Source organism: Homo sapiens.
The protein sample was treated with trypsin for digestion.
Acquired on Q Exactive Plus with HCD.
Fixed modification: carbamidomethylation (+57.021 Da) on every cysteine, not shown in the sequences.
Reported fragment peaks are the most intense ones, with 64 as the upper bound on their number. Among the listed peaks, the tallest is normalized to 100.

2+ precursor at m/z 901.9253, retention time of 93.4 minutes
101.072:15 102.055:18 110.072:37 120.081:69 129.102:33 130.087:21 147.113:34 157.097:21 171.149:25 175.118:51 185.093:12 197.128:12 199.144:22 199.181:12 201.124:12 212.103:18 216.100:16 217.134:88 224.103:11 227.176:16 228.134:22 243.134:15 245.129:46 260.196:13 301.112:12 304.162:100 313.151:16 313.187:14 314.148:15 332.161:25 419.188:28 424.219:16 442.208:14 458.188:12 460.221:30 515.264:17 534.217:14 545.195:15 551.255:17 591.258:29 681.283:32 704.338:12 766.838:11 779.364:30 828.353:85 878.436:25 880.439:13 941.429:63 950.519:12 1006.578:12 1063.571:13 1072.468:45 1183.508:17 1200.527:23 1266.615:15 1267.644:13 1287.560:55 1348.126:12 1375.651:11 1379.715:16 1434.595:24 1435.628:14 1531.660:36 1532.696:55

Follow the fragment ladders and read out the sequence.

Precursor m/z 901.9253, charge 2+, neutral mass 1801.836 Da.

From the C-terminus, the y series, with water plus one proton (19.018) as its origin:
y1 175.118: +156.100 = R
y2 304.162: +129.044 = E
y3 419.188: +115.026 = D
y4 534.217: +115.029 = D
y5 681.283: +147.066 = F
y6 828.353: +147.070 = F
y7 941.429: +113.076 = L/I
y8 1072.468: +131.039 = M
y9 1200.527: +128.059 = Q
y10 1287.560: +87.033 = S
Remaining mass between the last y ion and MH+: 515.28 = an open gap

Partial sequence: [gap 515.28]SQMLFFDDER. Each L may be isoleucine.

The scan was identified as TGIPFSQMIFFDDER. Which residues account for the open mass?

515.28 Da is TGIPF, whose residues add up to 515.274.
Its calculated mass is 1801.835 Da, and the precursor gives 1801.836.

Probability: 99%
Fragment assignments: y1 +R at 175.12, y2 +E at 304.16, y3 +D at 419.19, y4 +D at 534.22, y5 +F at 681.28, y6 +F at 828.35, y7 +I at 941.43, y8 +M at 1072.47, y9 +Q at 1200.53, y10 +S at 1287.56, y12 +PF at 1531.66, y9-NH3 at 1183.51, int PFS-H2O at 314.15, int PFS at 332.16, int SQMI at 460.22, int PFSQM at 591.26, int PFSQMI at 704.34, imm(Q) at 101.07, imm(E) at 102.06, imm(F) at 120.08